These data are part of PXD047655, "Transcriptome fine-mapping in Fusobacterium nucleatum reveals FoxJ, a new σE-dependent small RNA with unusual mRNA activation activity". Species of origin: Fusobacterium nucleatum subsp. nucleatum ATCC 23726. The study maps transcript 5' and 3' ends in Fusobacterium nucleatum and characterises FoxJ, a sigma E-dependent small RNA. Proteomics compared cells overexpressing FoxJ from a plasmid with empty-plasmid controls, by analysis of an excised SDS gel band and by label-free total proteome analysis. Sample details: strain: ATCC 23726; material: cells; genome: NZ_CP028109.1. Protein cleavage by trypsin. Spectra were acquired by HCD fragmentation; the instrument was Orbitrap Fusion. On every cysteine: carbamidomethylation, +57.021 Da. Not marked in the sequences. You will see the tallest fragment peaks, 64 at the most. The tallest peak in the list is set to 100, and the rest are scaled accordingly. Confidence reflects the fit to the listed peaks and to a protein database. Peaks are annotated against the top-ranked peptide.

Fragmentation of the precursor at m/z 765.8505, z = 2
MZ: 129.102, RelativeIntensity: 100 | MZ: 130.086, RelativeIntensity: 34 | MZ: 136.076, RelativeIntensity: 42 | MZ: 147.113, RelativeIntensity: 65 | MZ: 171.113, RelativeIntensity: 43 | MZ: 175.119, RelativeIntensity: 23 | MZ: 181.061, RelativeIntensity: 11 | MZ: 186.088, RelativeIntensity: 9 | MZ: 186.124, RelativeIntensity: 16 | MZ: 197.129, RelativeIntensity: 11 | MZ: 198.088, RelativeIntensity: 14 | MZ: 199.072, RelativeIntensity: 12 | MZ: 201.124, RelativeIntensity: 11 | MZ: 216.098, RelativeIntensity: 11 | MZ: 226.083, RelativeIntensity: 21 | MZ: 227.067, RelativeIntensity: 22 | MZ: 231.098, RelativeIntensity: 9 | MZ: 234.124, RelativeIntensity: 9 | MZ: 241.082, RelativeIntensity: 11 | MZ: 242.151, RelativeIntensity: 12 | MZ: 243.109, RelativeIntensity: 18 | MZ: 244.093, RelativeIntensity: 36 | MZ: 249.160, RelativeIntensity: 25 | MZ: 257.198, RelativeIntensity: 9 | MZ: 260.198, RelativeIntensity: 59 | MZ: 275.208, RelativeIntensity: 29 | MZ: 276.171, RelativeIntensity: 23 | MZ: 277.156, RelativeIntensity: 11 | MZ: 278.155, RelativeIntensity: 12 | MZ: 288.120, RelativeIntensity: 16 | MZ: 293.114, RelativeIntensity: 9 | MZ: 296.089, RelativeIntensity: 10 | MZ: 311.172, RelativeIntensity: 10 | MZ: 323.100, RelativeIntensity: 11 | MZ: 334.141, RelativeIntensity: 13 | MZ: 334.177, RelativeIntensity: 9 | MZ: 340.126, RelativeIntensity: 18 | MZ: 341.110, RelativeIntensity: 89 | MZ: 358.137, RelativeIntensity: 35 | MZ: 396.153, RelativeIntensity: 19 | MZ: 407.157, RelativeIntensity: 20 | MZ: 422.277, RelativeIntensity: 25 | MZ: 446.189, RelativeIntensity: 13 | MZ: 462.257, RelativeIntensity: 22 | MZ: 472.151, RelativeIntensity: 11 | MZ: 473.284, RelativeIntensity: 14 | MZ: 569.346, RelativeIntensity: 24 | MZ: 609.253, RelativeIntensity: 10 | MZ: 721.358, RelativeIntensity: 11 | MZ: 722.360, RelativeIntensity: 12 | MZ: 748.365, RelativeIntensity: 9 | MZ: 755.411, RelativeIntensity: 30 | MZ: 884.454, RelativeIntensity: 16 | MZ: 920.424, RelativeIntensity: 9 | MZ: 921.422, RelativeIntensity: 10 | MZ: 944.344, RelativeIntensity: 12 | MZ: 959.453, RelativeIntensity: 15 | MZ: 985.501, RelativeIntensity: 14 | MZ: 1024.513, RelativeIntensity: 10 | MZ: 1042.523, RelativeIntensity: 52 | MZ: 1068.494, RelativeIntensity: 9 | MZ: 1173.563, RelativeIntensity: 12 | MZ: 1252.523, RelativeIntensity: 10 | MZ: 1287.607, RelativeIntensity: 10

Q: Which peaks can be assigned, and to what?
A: y1 = 147.113, y2 = 275.208, y3 = 422.277, y4 = 569.346, y6 = 755.411, y7 = 884.454, y8 = 985.501, y9 = 1042.523, y10 = 1173.563, y11 = 1287.607, b2 = 244.093, b3 = 358.137, y1-H2O = 129.102, y1-NH3 = 130.086, y2-H2O = 257.198, y9-H2O = 1024.513, b2-H2O = 226.083, b2-NH3 = 227.067, b3-H2O = 340.126, b3-NH3 = 341.110, b4-NH3 = 472.151, b9-H2O = 944.344, a2 = 216.098, int TE = 231.098, int FK = 276.171, int GTE = 288.120, int GEF = 334.141

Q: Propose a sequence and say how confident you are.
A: QDNMGTEGEFFKK
Reliability: near certain
Alternative assignments: none close